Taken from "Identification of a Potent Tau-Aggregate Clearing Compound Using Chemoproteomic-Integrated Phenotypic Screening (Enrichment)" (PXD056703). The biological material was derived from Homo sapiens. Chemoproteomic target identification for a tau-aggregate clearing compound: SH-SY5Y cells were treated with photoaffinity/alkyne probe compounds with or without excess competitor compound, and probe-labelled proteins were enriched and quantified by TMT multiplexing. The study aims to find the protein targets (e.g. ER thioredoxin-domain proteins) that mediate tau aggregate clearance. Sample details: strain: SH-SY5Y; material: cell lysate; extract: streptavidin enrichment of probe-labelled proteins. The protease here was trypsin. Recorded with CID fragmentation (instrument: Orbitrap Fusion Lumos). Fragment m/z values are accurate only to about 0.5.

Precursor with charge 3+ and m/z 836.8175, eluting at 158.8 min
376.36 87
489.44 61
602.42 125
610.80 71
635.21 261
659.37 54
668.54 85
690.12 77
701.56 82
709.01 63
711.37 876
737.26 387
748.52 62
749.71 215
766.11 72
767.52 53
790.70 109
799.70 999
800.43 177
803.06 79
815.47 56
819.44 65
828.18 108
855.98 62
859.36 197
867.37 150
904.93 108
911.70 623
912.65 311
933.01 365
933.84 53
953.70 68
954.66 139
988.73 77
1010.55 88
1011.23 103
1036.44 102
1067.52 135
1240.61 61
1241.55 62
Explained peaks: y1 (376.36), y2 (489.44), y3 (602.42), y4 (701.56), y6 (911.70), y7(2+) (635.21), y9(2+) (737.26), y11(2+) (859.36), y12(2+) (933.01), y15(3+) (711.37), y16(3+) (749.71), b9 (1036.44), b11 (1240.61), b12(2+) (799.70), b14(2+) (904.93), b16(2+) (1010.55), b17(2+) (1067.52), b12-18(2+) (790.70), y6+i (912.65)
Shortlist:
1. FDDPGLM(ox)LMGFK(tmt)PLVLLK(tmt) - 55%
2. FDDPGLMLM(ox)GFK(tmt)PLVLLK(tmt) - 40%
The site of the modification is ambiguous.
Organism: Homo sapiens
Neutral mass: 2507.431 Da